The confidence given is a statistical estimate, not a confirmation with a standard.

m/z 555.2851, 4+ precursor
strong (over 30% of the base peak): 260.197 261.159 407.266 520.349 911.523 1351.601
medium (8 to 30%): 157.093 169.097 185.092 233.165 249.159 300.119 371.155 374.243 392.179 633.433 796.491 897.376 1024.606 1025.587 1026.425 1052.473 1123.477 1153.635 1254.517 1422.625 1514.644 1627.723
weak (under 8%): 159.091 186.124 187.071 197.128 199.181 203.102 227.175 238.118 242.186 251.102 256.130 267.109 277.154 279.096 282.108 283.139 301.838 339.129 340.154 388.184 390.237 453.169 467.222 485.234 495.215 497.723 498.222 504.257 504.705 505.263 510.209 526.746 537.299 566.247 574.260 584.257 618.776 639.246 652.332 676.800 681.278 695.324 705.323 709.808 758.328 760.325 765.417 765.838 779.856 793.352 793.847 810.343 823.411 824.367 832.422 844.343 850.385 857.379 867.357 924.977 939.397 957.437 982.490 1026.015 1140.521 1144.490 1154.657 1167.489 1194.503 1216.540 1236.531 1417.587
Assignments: 260.20 is y2 | 407.27 is y3 | 520.35 is y4 | 633.43 is y5 | 796.49 is y6 | 911.52 is y7 | 1024.61 is y8 | 169.10 is b2 | 256.13 is b3 | 371.16 is b4 | 1194.50 is b11 | 1422.63 is b13 | 793.35 is b14(2+) | 242.19 is y2-H2O | 390.24 is y3-NH3 | 823.41 is y13-NH3(2+) | 238.12 is b3-H2O | 185.09 is internal-PS | 186.12 is internal-GK | 187.07 is internal-GE | 199.18 is internal-IL-CO | 227.18 is internal-IL | 233.17 is internal-LF-CO | 249.16 is internal-YI-CO | 251.10 is internal-DY-CO | 261.16 is internal-LF | 267.11 is internal-EH | 277.15 is internal-YI | 279.10 is internal-DY | 282.11 is internal-PSN[Deamidated]-H2O | 300.12 is internal-PSN[Deamidated] | 374.24 is internal-ILF | 388.18 is internal-SN[Deamidated]GK | 392.18 is internal-IDY | 453.17 is internal-GEHE | 485.23 is internal-PSN[Deamidated]GK | 495.22 is internal-HEID | 505.26 is internal-IDYI | 510.21 is internal-WGEH | 159.09 is imm W
Proposed sequence: APSN[Deamidated]GKWGEHEIDYILFIK - 65%
Neutral mass: 2217.111 Da

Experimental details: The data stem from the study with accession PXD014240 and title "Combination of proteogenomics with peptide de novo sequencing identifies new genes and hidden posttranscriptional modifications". Species of origin: Sordaria macrospora. Sample details: strain: R19027 (wild type); genotype: wild type; genome: PRJNA391581; material: mycelium; time: 7 days; medium: BMM liquid medium; method: trypsin digestion, pH 8. enzyme=trypsin.